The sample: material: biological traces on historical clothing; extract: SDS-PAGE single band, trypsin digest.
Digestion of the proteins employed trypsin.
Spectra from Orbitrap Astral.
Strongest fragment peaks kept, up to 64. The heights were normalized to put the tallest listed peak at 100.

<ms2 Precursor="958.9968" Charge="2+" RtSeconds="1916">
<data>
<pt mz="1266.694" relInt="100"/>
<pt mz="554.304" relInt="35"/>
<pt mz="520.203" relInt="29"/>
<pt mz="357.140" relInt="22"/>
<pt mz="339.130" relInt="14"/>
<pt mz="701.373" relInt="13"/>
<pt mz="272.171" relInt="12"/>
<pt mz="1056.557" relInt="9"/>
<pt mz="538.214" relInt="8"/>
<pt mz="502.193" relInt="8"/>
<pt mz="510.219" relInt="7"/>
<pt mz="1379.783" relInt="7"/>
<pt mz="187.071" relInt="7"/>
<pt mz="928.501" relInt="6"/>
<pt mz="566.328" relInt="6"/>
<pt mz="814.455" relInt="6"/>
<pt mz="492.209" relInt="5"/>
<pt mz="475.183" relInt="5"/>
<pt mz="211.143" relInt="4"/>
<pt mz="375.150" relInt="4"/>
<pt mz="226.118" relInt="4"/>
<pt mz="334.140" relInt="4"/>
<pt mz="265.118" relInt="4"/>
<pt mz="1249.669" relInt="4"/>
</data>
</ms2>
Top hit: DASTYIPLQNLFPGQPR
Confidence: firm, 99%
Close rivals: nothing close
PTMs: none; Matched intensity: 89%; Bonds covered: 10 of 16; Precursor neutral mass: 1915.979 Da; Residues whose order the peaks leave open: D1-A2, S3-T4, P7-L8, P13-Q15, P16-R17
Assignments: 187.071 (b(2)) | 211.143 (int(IP)) | 226.118 (int(QP)) | 265.118 (int(TY)) | 272.171 (y(2)) | 357.140 (b(4)-H2O) | 375.150 (b(4)) | 510.219 (a(5)) | 520.203 (b(5)-H2O) | 538.214 (b(5)) | 554.304 (y(5)) | 566.328 (int(PLQNL)) | 701.373 (y(6)) | 814.455 (y(7)) | 928.501 (y(8)) | 1056.557 (y(9)) | 1249.669 (y(11)-NH3) | 1266.694 (y(11)) | 1379.783 (y(12))